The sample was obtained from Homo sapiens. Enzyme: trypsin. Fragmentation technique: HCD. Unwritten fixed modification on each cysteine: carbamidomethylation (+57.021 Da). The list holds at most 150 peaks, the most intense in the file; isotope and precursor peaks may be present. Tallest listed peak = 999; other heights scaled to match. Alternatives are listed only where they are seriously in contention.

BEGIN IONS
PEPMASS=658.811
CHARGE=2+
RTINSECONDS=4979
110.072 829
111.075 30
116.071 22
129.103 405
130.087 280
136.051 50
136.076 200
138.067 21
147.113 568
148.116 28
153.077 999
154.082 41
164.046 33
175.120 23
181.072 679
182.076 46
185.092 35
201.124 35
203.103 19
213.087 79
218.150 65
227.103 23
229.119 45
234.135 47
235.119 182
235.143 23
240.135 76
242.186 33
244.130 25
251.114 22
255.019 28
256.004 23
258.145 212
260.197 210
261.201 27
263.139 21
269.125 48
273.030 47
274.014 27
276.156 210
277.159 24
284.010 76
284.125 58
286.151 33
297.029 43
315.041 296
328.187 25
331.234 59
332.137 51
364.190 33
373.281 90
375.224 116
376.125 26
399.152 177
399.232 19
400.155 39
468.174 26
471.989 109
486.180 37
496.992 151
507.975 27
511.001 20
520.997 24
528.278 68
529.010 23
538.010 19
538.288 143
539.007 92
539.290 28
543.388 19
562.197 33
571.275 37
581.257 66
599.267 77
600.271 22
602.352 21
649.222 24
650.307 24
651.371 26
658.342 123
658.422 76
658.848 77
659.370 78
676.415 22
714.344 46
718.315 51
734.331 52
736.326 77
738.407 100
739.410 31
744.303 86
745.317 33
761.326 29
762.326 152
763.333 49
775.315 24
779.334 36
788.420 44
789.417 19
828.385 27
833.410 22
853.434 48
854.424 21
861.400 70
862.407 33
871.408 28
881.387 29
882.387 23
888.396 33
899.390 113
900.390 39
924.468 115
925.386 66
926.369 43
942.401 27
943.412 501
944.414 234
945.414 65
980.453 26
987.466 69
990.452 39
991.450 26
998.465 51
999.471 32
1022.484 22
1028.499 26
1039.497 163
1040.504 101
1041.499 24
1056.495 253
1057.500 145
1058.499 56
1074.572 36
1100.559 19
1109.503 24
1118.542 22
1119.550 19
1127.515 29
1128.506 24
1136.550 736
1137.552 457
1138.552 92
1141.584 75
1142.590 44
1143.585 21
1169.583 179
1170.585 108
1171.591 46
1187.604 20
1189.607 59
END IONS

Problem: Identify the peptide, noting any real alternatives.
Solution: {"(+43.01)-HPDADSLYVEK": "99%"}

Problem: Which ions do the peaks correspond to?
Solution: 110.072 immonium H, 111.075 immonium H M+1, 129.103 y1-H2O, 130.087 y1-NH3, 136.076 immonium Y, 147.113 y1, 148.116 y1 M+1, 153.077 a1, 154.082 a1 M+1, 181.072 b1, 182.076 b1 M+1, 185.092 PD-CO internal, 201.124 SL internal, 213.087 PD internal, 229.119 VE internal, 235.143 YV-CO internal, 258.145 y2-H2O, 263.139 YV internal, 276.156 y2, 277.159 y2 M+1, 284.125 PDA internal, 364.190 SLY internal, 375.224 y3, 399.152 PDAD internal, 400.155 PDAD internal M+1, 486.180 PDADS internal, 538.288 y4, 539.290 y4 M+1, 599.267 PDADSL internal, 600.271 PDADSL internal M+1, 651.371 y5, 738.407 y6, 739.410 y6 M+1, 761.326 b7-H2O, 779.334 b7, 853.434 y7, 924.468 y8, 942.401 b8, 1039.497 y9, 1040.504 y9 M+1, 1041.499 y9 M+2, 1118.542 y10-H2O, 1119.550 y10-H2O M+1, 1136.550 y10, 1137.552 y10 M+1, 1138.552 y10 M+2

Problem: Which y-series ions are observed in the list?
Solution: y1, y2, y3, y4, y5, y6, y7, y8, y9 and y10.

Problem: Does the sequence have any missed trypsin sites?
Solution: No site was missed.

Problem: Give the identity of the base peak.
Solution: Ion: a1. m/z: 153.077. Corresponds to the first residue (H), charge 1+, minus CO.